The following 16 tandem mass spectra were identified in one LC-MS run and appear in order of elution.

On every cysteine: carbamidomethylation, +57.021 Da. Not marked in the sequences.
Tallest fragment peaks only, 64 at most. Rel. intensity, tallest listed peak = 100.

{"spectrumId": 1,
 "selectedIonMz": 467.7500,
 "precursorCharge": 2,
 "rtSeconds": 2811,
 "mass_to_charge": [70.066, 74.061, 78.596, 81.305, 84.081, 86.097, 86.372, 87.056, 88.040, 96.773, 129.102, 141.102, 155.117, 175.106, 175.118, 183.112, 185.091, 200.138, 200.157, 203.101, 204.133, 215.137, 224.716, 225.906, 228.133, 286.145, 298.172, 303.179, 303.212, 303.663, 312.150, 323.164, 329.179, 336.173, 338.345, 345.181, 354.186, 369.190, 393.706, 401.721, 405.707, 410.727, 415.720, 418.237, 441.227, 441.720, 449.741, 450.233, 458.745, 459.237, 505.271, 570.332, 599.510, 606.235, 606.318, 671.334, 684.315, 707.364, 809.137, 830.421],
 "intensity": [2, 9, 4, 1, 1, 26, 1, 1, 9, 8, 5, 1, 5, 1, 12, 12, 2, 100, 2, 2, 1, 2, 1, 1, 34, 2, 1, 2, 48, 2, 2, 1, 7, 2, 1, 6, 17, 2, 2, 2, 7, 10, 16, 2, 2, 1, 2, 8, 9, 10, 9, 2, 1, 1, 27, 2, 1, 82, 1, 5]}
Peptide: NLTTSDKR
Reliability: confident, 99%
Alternatives: -
What each peak is:
mz,ion
74.061,immonium T
84.081,immonium K-NH3
86.097,immonium L/I
87.056,a1
88.040,immonium D
175.106,int TT-CO
175.118,y1
185.091,int TT-H2O
200.138,a2
203.101,int TT
215.137,int LT
228.133,b2
303.212,y2
303.663,y5++
312.150,b3-NH3
329.179,b3
345.181,y6-H2O++
354.186,y6++
401.721,y7-H2O++
410.727,y7++
418.237,y3
458.745,precursor-H2O++
459.237,precursor-NH3++
505.271,y4
606.318,y5
707.364,y6

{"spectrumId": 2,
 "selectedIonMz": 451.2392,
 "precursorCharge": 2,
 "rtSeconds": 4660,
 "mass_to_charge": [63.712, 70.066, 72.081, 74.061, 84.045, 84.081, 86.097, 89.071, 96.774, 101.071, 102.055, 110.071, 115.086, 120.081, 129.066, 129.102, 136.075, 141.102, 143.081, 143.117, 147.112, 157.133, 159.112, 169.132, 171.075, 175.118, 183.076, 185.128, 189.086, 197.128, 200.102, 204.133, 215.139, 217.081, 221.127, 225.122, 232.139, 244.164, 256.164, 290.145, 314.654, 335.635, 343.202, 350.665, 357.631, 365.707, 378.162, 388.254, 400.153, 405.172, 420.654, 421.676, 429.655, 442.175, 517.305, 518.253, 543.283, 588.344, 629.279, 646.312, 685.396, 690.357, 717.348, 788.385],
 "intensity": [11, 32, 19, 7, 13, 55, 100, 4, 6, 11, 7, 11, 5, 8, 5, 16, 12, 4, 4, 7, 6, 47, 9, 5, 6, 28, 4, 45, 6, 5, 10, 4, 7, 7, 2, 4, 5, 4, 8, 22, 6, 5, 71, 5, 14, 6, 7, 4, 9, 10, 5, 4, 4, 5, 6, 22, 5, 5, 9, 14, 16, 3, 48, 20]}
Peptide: LAAQLDDR
Reliability: confident, 99%
Alternatives: -
What each peak is:
mz,ion
84.045,immonium Q-NH3
86.097,immonium L/I
101.071,immonium Q
115.086,int AA-CO
143.081,int AA
157.133,a2
175.118,y1
185.128,b2
200.102,int AQ
256.164,b3
290.145,y2
314.654,y5-H2O++
350.665,y6-NH3++
405.172,y3
518.253,y4
646.312,y5
717.348,y6
788.385,y7

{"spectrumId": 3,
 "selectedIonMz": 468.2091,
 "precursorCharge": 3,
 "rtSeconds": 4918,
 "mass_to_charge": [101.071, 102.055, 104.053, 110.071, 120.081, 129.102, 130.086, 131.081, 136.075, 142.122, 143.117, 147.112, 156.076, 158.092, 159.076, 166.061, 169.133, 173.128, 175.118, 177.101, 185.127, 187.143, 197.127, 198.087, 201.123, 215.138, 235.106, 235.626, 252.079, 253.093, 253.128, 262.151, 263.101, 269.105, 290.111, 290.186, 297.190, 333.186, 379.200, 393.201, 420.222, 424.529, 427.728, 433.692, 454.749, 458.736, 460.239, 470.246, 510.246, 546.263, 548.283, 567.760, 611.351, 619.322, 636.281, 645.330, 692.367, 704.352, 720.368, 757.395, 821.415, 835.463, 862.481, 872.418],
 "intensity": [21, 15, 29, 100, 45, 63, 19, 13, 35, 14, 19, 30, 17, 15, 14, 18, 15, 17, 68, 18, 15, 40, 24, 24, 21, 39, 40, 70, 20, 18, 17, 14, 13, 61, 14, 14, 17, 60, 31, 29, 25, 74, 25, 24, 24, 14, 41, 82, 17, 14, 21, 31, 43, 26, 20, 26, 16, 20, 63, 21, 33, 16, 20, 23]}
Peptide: MHDFDSSIHASR
Reliability: confident, 99%
Alternatives: -
What each peak is:
mz,ion
104.053,immonium M
110.071,immonium H
120.081,immonium F
158.092,y1-NH3
175.118,y1
235.626,y4++
262.151,y2
269.105,b2
333.186,y3
379.200,y7++
424.529,y11+++
470.246,y4
510.246,y9++
567.760,y10++
757.395,y7
872.418,y8

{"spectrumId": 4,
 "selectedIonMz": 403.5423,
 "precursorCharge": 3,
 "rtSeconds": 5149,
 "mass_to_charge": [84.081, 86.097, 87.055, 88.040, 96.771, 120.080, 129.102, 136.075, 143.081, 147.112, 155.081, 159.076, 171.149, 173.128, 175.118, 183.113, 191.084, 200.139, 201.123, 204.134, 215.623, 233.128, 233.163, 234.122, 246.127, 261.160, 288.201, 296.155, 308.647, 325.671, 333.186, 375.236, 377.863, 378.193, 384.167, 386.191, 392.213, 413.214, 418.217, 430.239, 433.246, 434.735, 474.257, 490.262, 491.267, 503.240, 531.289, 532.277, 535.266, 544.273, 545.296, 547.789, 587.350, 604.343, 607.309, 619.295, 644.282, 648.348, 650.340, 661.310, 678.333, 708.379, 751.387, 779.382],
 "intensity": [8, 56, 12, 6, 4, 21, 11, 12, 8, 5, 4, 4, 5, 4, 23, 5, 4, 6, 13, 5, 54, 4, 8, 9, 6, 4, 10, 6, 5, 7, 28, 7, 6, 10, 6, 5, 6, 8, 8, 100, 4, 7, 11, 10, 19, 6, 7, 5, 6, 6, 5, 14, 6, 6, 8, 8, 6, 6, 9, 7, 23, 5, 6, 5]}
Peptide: NFRPYTPGTR
Reliability: confident, 99%
Alternatives: -
What each peak is:
mz,ion
87.055,a1
120.080,immonium F
136.075,immonium Y
155.081,int PG
159.076,int GT
175.118,y1
215.623,y4++
234.122,a2
333.186,y3
413.214,y4-NH3
418.217,b3
430.239,y4
474.257,y8++
531.289,y5
547.789,y9++
650.340,a5
661.310,b5-NH3
678.333,b5
751.387,a6
779.382,b6

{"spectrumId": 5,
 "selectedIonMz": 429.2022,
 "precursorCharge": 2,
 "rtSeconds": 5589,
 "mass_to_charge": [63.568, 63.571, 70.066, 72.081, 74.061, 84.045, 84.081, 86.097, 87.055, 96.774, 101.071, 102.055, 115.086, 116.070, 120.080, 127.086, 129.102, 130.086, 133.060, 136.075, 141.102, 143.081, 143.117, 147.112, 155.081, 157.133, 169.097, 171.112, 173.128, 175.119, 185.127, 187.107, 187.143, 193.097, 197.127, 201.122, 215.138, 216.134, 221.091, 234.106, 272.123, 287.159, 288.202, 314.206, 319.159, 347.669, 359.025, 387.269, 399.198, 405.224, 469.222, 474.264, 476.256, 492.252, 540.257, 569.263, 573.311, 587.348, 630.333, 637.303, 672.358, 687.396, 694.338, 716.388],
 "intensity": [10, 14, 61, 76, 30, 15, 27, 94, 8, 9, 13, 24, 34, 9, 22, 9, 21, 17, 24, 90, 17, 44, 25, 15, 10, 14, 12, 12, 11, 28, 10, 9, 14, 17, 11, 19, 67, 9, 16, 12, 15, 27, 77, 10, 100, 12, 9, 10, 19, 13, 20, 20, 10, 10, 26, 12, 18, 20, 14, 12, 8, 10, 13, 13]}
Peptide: YGPAFM[Oxidation]R
Reliability: confident, 99%
Alternatives: -
What each peak is:
mz,ion
70.066,immonium P
120.080,immonium F
136.075,immonium Y
175.119,y1
193.097,a2
221.091,b2
287.159,y5-CH4SO++
319.159,y5++
347.669,y6++
405.224,y3-CH4SO
469.222,y3
476.256,y4-CH4SO
540.257,y4
573.311,y5-CH4SO
630.333,y6-CH4SO
637.303,y5
694.338,y6
Another precursor seems to contribute: AAEIADIR (2+, m/z 429.74): b2 143.081, b3 272.123, y2 288.202, y4 474.264, y5 587.348, y6 716.388

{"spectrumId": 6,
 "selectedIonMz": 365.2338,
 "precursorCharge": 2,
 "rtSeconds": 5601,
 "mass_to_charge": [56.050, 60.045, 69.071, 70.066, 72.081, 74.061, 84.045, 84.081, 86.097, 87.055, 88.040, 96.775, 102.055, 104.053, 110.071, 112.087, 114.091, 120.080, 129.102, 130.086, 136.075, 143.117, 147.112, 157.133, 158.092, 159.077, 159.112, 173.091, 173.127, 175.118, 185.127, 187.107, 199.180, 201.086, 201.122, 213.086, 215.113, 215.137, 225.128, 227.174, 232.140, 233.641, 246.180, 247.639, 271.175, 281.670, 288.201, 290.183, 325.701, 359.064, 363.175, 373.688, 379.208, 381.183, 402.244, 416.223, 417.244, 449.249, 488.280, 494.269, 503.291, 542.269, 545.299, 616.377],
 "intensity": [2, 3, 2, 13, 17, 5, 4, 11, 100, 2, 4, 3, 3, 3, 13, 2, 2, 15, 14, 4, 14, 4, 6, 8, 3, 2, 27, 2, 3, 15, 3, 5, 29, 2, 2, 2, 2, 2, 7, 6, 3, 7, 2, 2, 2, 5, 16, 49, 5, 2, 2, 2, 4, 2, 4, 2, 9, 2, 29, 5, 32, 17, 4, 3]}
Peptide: LITGIGR
Reliability: fairly confident, 95%
Alternatives: -
What each peak is:
mz,ion
74.061,immonium T
86.097,immonium L/I
112.087,immonium R-NH3
158.092,y1-NH3
175.118,y1
199.180,a2
215.113,y2-NH3
227.174,b2
232.140,y2
402.244,y4
503.291,y5
616.377,y6
Another precursor seems to contribute: HKDLIAEIR (3+, m/z 365.55): y2 288.201, b3 381.183, y3 417.244, y4 488.280, b4 494.269

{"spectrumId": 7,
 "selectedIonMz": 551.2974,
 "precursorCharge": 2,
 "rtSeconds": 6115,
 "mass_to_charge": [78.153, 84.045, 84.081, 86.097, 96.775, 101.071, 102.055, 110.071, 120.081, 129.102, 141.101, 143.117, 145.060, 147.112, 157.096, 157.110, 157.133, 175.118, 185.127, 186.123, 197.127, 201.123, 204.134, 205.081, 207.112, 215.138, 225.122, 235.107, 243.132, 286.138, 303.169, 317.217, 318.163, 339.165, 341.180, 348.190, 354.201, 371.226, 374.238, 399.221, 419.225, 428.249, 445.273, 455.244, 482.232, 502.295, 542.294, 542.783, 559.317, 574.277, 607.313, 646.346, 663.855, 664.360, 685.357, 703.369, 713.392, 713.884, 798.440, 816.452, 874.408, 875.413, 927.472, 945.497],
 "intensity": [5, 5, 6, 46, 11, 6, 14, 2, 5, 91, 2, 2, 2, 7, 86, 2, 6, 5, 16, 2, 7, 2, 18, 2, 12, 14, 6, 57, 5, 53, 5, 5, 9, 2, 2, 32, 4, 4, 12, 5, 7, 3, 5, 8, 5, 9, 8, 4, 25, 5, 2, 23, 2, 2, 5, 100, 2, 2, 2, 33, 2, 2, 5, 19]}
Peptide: GVELGSGGAGLGK
Reliability: confident, 99%
Alternatives: -
What each peak is:
mz,ion
84.045,immonium E-H2O
84.081,immonium K-NH3
86.097,immonium L/I
102.055,immonium E
129.102,a2
145.060,int GS
147.112,y1
157.096,b2
186.123,y2-H2O
204.134,y2
215.138,int EL-CO
225.122,int EL-H2O
243.132,int EL
286.138,b3
317.217,y3
371.226,a4
374.238,y4
399.221,b4
428.249,y5-NH3
445.273,y5
502.295,y6
542.294,precursor-H2O++
542.783,precursor-NH3++
559.317,y7
646.346,y8
685.357,y9-H2O
703.369,y9
798.440,y10-H2O
816.452,y10
945.497,y11

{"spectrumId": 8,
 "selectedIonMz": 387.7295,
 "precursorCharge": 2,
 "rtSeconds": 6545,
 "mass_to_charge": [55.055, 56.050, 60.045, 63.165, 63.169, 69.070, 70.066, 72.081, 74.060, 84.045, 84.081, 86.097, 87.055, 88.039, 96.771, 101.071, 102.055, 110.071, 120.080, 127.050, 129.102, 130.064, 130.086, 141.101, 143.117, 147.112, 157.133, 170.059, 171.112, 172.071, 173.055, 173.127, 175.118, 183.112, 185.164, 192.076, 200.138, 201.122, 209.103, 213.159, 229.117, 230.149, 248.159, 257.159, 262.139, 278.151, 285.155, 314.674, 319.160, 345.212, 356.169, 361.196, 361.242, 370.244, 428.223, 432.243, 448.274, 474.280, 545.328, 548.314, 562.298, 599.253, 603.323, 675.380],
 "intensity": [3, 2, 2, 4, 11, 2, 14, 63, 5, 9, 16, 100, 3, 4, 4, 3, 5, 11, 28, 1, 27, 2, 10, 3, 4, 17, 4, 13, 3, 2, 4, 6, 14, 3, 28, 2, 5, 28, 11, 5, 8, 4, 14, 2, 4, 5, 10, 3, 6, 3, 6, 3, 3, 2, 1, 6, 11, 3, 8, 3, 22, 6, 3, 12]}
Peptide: VLGNLMK
Reliability: fairly confident, 90%
Alternatives: -
What each peak is:
mz,ion
72.081,immonium V
84.081,immonium K-NH3
86.097,immonium L/I
87.055,immonium N
129.102,y1-H2O
130.086,y1-NH3
143.117,int LG-CO
147.112,y1
171.112,int LG
172.071,int GN
185.164,a2
213.159,b2
278.151,y2
285.155,int LGN
562.298,y5
675.380,y6

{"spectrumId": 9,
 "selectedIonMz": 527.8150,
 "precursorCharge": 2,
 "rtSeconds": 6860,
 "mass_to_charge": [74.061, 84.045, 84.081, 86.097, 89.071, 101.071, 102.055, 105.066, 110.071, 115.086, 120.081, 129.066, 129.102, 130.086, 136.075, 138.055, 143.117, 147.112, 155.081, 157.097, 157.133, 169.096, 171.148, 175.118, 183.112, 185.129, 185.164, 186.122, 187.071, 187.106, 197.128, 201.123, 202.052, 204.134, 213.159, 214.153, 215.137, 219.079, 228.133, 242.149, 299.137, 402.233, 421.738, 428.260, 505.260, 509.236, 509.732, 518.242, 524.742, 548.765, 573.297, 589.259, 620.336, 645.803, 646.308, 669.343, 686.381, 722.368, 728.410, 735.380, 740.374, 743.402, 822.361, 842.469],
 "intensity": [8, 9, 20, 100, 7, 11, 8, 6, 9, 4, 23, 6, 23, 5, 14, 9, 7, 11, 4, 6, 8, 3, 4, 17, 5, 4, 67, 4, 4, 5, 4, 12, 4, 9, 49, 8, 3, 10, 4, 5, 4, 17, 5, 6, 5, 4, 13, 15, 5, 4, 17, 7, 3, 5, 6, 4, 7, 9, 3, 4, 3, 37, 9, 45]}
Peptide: LVVGLGNPGTK
Reliability: confident, 98%
Alternatives: -
What each peak is:
mz,ion
74.061,immonium T
84.081,immonium K-NH3
86.097,immonium L/I
129.102,y1-H2O
130.086,y1-NH3
147.112,y1
155.081,int PG
157.097,int VG
185.164,a2
213.159,b2
228.133,int GLG
402.233,y4
421.738,y9++
573.297,y6
686.381,y7
743.402,y8
842.469,y9

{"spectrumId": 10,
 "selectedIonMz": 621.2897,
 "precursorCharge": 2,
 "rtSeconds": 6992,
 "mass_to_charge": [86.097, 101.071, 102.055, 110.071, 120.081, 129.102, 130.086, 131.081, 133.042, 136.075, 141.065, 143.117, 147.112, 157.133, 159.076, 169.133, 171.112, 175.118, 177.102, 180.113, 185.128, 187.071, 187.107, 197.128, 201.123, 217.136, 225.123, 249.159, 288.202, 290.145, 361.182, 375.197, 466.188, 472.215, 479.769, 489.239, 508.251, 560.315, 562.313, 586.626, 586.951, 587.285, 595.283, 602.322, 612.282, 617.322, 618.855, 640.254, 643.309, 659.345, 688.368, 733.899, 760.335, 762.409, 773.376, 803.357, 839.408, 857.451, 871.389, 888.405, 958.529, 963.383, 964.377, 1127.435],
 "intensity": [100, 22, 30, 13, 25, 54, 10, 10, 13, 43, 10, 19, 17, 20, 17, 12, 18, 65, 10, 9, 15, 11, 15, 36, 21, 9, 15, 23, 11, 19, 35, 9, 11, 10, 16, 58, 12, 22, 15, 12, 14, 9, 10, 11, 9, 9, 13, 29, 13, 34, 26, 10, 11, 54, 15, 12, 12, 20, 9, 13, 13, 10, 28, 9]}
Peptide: [Gln->pyro-Glu]-QLEDNGIQADR
Reliability: confident, 99%
Alternatives: -
What each peak is:
mz,ion
86.097,immonium L/I
101.071,immonium Q
102.055,immonium E
175.118,y1
197.128,a2
225.123,b2
290.145,y2
361.182,y3
472.215,y4-NH3
489.239,y4
602.322,y5
612.282,precursor-H2O++
640.254,b6
659.345,y6
871.389,y8-NH3

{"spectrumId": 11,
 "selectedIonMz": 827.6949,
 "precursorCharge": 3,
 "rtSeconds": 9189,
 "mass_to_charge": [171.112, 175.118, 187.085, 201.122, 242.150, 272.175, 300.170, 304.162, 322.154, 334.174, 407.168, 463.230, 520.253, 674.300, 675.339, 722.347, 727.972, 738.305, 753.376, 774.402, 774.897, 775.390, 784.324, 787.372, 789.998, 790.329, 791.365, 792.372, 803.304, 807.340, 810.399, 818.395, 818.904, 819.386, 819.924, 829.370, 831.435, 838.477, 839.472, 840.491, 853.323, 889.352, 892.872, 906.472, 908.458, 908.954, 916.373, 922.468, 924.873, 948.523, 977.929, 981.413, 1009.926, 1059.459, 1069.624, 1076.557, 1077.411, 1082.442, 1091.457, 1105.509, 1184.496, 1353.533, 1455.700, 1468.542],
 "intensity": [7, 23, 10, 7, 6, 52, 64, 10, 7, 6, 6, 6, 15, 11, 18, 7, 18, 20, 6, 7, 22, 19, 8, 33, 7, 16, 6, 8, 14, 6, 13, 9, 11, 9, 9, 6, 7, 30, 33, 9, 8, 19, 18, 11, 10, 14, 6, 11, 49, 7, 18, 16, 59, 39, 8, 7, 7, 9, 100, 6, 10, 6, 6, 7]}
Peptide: IWYGIATAHDFESHDGM[Oxidation]TEER
Reliability: confident, 99%
Alternatives: -
What each peak is:
mz,ion
171.112,int GI
175.118,y1
242.150,int GIA
272.175,a2
300.170,b2
304.162,y2
334.174,int YGI
407.168,int WYG
463.230,b3
520.253,b4
727.972,y19+++
738.305,y6
789.998,y20+++
790.329,y20+++ iso1
889.352,y15++
892.872,y16-CH4SO++
924.873,y16++
977.929,y18-CH4SO++
981.413,y17++
1009.926,y18++
1059.459,y19-CH4SO++
1082.442,y19-H2O++
1091.457,y19++
1184.496,y20++
1353.533,y11

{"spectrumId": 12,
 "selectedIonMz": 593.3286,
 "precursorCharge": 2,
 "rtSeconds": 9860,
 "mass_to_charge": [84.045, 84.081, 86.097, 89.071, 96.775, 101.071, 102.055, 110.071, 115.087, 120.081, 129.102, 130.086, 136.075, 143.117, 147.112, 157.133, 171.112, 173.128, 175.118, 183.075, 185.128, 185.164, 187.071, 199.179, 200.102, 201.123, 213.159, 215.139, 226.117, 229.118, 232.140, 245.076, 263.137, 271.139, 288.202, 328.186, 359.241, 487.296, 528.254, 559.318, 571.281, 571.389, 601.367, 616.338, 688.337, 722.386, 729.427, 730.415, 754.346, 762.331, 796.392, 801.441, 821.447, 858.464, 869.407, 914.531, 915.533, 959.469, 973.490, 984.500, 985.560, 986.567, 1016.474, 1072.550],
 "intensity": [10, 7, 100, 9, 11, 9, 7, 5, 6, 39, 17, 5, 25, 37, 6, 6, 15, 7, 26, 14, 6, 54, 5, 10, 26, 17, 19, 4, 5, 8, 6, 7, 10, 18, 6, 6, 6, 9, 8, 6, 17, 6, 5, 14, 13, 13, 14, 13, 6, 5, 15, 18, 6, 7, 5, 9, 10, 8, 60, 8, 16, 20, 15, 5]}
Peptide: LVDELEQALR
Reliability: confident, 99%
Alternatives: -
What each peak is:
mz,ion
84.045,immonium E-H2O
86.097,immonium L/I
101.071,immonium Q
102.055,immonium E
175.118,y1
185.164,a2
213.159,b2
288.202,y2
328.186,b3
359.241,y3
487.296,y4
616.338,y5
729.427,y6
858.464,y7
973.490,y8
1072.550,y9
Another precursor seems to contribute: AQALAEALLER (2+, m/z 592.84): b2 200.102, b3 271.139, y5 601.367, y7 801.441, y8 914.531, y9 985.560

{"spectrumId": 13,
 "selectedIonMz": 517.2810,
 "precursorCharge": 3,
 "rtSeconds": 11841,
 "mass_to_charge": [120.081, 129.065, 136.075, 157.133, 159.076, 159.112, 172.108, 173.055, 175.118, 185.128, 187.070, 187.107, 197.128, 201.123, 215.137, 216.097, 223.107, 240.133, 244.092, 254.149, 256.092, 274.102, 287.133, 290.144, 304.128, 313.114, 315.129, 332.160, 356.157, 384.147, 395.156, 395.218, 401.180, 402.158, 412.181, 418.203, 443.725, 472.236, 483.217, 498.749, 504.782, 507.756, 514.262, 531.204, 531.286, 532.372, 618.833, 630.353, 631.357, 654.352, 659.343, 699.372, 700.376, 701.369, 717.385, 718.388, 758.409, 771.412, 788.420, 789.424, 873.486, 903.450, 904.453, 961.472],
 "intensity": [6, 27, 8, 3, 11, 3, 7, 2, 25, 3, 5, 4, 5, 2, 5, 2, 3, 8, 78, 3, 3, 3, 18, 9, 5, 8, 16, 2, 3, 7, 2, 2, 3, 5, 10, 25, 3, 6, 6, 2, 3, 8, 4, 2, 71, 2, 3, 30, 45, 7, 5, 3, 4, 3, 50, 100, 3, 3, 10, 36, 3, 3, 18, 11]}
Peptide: ELALDHLVQELNR
Reliability: fairly confident, 90%
Alternatives: ELALDHLVQLENR (doubtful, 5%)
These differ by one swap of neighbours.
What each peak is, assuming the first:
mz,ion
175.118,y1
215.137,a2
504.782,y8++
514.262,y4-NH3
531.286,y4
618.833,y10++
654.352,y11++
659.343,y5
758.409,y6
873.486,b8-H2O

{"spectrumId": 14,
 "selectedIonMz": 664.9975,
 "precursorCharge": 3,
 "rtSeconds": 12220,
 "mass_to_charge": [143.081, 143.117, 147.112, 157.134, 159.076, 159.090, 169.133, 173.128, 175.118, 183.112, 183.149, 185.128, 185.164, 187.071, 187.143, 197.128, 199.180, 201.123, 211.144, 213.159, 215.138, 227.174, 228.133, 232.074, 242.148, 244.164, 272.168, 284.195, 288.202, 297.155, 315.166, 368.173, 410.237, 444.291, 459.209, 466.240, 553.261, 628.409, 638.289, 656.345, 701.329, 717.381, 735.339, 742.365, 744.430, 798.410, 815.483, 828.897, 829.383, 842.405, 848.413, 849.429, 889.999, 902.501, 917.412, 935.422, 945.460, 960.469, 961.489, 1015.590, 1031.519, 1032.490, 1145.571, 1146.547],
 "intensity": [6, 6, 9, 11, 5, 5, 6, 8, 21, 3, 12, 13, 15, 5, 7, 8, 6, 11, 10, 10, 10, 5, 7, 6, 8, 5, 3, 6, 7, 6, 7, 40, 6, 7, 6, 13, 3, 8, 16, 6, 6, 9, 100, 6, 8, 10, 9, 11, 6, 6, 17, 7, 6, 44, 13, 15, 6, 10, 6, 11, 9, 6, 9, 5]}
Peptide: AGVLCEAFSPILPGDYQR
Reliability: confident, 99%
Alternatives: -
What each peak is:
mz,ion
175.118,y1
228.133,b3
368.173,y6++
466.240,y3
638.289,y5
701.329,b7
735.339,y6
848.413,b8
917.412,b9-H2O
935.422,b9
961.489,y17++
1032.490,b10
1145.571,b11

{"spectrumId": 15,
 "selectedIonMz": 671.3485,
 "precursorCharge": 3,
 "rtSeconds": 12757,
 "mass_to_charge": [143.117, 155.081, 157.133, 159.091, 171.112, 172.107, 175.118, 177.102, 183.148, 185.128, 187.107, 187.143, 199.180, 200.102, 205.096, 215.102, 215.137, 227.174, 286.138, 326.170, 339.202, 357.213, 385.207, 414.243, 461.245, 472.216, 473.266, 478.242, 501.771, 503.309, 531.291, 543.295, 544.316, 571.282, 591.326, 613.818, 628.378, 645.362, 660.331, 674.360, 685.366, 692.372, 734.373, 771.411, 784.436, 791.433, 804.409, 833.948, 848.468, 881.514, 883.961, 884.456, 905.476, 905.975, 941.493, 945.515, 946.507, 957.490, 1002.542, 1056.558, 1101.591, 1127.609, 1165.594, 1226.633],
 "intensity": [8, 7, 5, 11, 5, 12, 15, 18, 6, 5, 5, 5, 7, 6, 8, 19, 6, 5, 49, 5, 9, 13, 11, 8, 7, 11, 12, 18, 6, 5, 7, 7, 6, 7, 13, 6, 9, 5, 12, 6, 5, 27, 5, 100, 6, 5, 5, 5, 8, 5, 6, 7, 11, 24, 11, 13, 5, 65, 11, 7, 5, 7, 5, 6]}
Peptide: GFETSVLLYGPGVTLGVM[Oxidation]R
Reliability: fairly confident, 90%
Alternatives: -
What each peak is:
mz,ion
175.118,y1
177.102,a2
205.096,b2
414.243,y4-CH4SO
473.266,y9++
478.242,y4
501.771,y10++
591.326,y5
628.378,y6-CH4SO
674.360,y6-H2O
692.372,y6
734.373,b7
848.468,y8
881.514,y9-CH4SO
945.515,y9
1002.542,y10
1165.594,y11
Another precursor seems to contribute: VDAVWPWLAER (2+, m/z 671.35): b2 215.102, b3 286.138, b4 385.207, b5 571.282, y6 771.411, y7 957.490, y8 1056.558

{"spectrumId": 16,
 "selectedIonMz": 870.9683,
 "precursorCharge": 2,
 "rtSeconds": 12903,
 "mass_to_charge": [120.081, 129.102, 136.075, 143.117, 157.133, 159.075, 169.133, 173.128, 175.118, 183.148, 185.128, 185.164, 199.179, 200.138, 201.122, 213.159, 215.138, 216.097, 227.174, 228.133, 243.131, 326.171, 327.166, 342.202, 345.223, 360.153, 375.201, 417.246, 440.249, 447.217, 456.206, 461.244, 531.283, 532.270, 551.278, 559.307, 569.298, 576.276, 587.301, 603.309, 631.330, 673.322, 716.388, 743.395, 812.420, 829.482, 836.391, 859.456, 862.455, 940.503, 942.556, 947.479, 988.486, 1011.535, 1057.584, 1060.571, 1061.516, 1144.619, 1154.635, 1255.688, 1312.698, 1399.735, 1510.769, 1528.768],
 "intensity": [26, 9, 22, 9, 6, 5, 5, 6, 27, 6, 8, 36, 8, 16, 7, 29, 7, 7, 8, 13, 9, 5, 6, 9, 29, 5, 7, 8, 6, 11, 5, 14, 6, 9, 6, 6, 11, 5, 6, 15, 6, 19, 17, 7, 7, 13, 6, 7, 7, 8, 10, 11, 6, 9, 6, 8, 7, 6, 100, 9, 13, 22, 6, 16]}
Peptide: VLESGTPDLLLADLER
Reliability: confident, 99%
Alternatives: -
What each peak is:
mz,ion
157.133,int LA-CO
159.075,int GT
175.118,y1
185.128,int LA
185.164,a2
199.179,int LL-CO
213.159,b2
215.138,int LE-CO
227.174,int LL
243.131,int LE
326.171,int PDL
342.202,b3
417.246,y3
532.270,y4
559.307,a6
569.298,b6-H2O
587.301,b6
603.309,y5
716.388,y6
812.420,y15-H2O++
829.482,y7
862.455,precursor-NH3++
942.556,y8
1057.584,y9
1154.635,y10
1255.688,y11
1312.698,y12
1399.735,y13
1510.769,y14-H2O
1528.768,y14

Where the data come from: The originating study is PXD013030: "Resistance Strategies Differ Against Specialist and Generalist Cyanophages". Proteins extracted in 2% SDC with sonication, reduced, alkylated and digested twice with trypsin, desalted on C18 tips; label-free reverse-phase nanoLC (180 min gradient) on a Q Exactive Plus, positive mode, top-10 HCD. Recorded for this sample: organism: Synechococcus; treatment: cyanophage infection. Digestion protease: trypsin. Fragment ions were generated by HCD.